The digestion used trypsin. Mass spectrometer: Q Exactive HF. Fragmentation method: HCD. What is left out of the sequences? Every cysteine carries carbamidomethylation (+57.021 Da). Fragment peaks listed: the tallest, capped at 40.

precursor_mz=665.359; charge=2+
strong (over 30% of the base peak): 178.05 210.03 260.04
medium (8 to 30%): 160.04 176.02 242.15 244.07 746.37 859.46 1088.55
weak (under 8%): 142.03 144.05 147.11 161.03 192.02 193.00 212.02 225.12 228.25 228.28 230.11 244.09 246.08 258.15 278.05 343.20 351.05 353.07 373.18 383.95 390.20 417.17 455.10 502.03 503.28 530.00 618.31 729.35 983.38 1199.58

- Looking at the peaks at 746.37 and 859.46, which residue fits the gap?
  That is a gap of 113.09, so it matches leucine or isoleucine (L/I) (residue mass 113.08).

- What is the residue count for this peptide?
  Peptide length = 11 residues.

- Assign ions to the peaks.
  y1 +K (147.11) | y3 +NE (390.20) | y4 +L (503.28) | y5 +D (618.31) | y6 +Q (746.37) | y7 +I (859.46) | y9 +TQ (1088.55) | b2 +IQ (242.15) | b3 +T (343.20) | y2-H2O (258.15) | y3-NH3 (373.18) | y6-NH3 (729.35) | y10-NH3 (1199.58) | b2-NH3 (225.12)

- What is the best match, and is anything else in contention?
  IQTQIQDLNEK
Certainty: probable, 90%

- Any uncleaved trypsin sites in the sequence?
  There are none.

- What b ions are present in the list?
  b2 and b3.